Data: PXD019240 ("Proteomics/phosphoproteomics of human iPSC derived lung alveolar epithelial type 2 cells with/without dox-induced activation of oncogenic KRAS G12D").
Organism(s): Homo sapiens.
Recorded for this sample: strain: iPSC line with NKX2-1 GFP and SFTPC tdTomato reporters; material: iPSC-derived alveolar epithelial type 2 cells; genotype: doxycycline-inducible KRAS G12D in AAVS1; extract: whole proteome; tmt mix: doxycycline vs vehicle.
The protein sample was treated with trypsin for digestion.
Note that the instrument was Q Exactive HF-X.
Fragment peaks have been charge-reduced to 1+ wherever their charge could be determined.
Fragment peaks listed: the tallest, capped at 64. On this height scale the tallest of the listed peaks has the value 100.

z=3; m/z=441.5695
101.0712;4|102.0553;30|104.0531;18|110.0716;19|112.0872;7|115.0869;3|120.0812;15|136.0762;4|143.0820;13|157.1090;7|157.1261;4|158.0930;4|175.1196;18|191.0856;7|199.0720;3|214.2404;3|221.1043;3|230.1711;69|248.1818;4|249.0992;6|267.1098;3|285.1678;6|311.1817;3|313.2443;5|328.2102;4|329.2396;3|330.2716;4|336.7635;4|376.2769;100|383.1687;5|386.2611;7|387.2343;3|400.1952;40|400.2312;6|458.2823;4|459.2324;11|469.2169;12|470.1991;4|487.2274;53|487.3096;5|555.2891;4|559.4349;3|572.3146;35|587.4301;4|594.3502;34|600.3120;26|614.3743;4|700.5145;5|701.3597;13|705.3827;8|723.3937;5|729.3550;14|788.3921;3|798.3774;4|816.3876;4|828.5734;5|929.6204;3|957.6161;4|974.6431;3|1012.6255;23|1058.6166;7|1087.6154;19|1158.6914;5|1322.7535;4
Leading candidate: RQDSLESMK(tmt) [99%]
Precursor mass error: +0.3 ppm
Intensity explained: 66%
Species: Homo sapiens
Order taken from the database: R1-Q2
Labelled peaks:
101.07,imm. Q
102.06,imm. E
104.05,imm. M
112.09,imm. R-17
230.17,tag ion
285.17,b2
376.28,y1
383.17,b3-17
400.20,b3
459.23,a4
469.22,b4-18
470.20,b4-17
487.23,b4
572.31,a5
594.35,y3
600.31,b5
701.36,a6
705.38,y4-18
723.39,y4
729.36,b6
788.39,a7
798.38,b7-18
816.39,b7